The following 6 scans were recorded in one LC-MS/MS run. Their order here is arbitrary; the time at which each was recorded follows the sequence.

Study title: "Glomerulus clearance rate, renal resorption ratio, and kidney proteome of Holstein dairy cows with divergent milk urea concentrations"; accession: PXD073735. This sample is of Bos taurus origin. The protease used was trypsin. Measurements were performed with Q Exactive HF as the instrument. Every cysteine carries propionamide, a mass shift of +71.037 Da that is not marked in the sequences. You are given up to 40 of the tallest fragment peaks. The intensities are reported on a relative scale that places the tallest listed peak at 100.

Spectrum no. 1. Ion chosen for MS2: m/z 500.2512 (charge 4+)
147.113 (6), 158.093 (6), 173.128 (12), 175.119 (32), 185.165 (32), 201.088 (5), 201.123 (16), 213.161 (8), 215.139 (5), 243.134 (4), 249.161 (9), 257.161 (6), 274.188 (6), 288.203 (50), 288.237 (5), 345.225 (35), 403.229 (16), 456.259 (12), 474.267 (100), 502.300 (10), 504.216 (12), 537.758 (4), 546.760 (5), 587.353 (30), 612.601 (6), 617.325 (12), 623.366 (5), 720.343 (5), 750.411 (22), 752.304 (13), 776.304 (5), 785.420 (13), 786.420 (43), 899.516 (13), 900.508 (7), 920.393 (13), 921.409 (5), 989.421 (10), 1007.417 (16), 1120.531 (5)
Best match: GAQDM[Oxidation]KCVSIQYLEAVR - almost certain
Assignments: {"158.093": "y1-NH3", "173.128": "int SI-CO", "175.119": "y1", "201.088": "int EA", "201.123": "int SI", "215.139": "int LE-CO", "243.134": "int LE", "257.161": "y2-NH3", "274.188": "y2", "345.225": "y3", "456.259": "y4-H2O", "474.267": "y4", "504.216": "b9++", "587.353": "y5", "750.411": "y6", "920.393": "b8", "989.421": "b9-H2O", "1007.417": "b9", "1120.531": "b10"}
Retention time: 55.4 min

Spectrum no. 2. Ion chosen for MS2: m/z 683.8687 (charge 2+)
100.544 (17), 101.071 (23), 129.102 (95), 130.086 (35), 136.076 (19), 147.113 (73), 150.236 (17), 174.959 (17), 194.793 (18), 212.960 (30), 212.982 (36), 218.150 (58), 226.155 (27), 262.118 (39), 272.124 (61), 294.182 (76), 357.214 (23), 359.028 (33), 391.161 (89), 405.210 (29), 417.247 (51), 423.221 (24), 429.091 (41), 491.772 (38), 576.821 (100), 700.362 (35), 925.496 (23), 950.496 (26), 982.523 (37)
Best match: VDGLGPKPADAQAK - almost certain
Assignments: {"101.071": "imm. Q", "129.102": "y1-H2O", "130.086": "y1-NH3", "147.113": "y1", "218.150": "y2", "226.155": "int PK", "272.124": "b3", "417.247": "y4", "491.772": "y10++", "576.821": "y12++", "700.362": "y7", "950.496": "b10", "982.523": "y10"}
Retention time: 20.8 min

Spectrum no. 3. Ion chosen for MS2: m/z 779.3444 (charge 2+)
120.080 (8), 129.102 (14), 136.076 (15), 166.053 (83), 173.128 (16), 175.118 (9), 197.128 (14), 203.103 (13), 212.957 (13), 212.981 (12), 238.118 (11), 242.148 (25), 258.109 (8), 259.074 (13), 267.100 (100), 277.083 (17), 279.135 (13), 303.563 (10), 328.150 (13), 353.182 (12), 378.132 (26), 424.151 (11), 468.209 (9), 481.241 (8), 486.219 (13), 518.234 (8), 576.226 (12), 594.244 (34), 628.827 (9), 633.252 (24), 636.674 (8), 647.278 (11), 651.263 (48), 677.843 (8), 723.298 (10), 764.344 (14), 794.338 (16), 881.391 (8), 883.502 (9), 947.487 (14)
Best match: AAVEM[Oxidation]EFLGPTETM[Oxidation] - almost certain
Assignments: {"120.080": "imm. F", "166.053": "y1", "203.103": "y2-CH4SO", "242.148": "b3", "259.074": "int EM[Oxidation]-H2O", "267.100": "y2", "277.083": "int EM[Oxidation]", "328.150": "int PTE", "353.182": "b4-H2O", "378.132": "y3-H2O", "424.151": "int M[Oxidation]EF", "518.234": "b5", "576.226": "y5-H2O", "594.244": "y5", "633.252": "y6-H2O", "651.263": "y6", "764.344": "y7", "794.338": "b7"}
Retention time: 55.7 min

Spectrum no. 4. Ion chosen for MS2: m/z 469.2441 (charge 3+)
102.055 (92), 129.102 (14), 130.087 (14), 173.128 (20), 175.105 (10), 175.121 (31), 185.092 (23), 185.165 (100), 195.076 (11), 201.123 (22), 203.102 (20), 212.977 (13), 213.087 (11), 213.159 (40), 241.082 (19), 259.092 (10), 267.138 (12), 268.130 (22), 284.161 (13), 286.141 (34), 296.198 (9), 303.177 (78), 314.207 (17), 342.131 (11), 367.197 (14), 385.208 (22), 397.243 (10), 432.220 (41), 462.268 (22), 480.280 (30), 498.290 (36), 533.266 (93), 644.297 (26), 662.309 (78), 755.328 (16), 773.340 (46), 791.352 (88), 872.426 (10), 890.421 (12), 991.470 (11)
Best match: VITTTVEETEQR - almost certain
Assignments: {"102.055": "imm. E", "173.128": "int TV-CO", "175.121": "y1", "185.092": "int TT-H2O", "185.165": "a2", "201.123": "int TV", "203.102": "int TT", "213.159": "b2", "241.082": "int EE-H2O", "259.092": "int EE", "267.138": "y4++", "296.198": "b3-H2O", "303.177": "y2", "314.207": "b3", "397.243": "b4-H2O", "432.220": "y3", "498.290": "b5-H2O", "533.266": "y4", "644.297": "y5-H2O", "662.309": "y5", "773.340": "y6-H2O", "791.352": "y6", "890.421": "y7", "991.470": "y8"}
Retention time: 27.8 min

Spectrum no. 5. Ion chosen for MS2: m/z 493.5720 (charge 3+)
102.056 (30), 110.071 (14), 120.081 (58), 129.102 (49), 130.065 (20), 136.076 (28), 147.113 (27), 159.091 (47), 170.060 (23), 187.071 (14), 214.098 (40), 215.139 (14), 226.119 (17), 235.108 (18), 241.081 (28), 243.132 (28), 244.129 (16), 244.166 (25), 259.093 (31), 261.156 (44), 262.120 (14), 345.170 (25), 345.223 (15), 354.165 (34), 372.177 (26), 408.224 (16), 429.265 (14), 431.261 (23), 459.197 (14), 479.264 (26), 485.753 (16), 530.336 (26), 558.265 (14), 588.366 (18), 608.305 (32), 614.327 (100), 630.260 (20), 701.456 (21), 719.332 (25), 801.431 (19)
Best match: EELEELQEAFNK - almost certain
Assignments: {"102.056": "a1", "120.081": "imm. F", "129.102": "y1-H2O", "147.113": "y1", "241.081": "b2-H2O", "244.129": "y2-NH3", "259.093": "b2", "261.156": "y2", "354.165": "b3-H2O", "372.177": "b3", "408.224": "y3", "479.264": "y4", "608.305": "y5", "630.260": "b5", "719.332": "y6-NH3"}
Retention time: 60.0 min

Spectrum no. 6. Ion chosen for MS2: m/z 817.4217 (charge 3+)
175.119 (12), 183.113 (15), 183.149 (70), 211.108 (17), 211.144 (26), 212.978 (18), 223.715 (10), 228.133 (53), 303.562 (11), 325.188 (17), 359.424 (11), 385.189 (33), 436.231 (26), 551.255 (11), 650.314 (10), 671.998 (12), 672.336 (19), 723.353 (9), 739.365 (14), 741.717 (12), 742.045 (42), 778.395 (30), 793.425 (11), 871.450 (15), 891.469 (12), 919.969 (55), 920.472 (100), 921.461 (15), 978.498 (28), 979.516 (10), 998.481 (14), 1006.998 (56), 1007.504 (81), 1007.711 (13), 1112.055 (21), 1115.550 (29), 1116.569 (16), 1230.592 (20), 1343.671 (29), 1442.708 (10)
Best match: INPICPADLVIDHSIQVDFNR - almost certain
Assignments: {"175.119": "y1", "183.149": "int PI-CO", "211.108": "b2-NH3", "211.144": "int PI", "228.133": "b2", "325.188": "b3", "385.189": "int PIC", "436.231": "y3", "551.255": "y4", "650.314": "y5", "672.336": "y11++", "741.717": "y19+++", "778.395": "y6", "871.450": "y15++", "891.469": "y7", "919.969": "y16++", "920.472": "y16++ M+1", "978.498": "y8", "998.481": "y17-NH3++", "1006.998": "y17++", "1007.504": "y17++ M+1", "1112.055": "y19++", "1115.550": "y9", "1230.592": "y10", "1343.671": "y11"}
Retention time: 75.0 min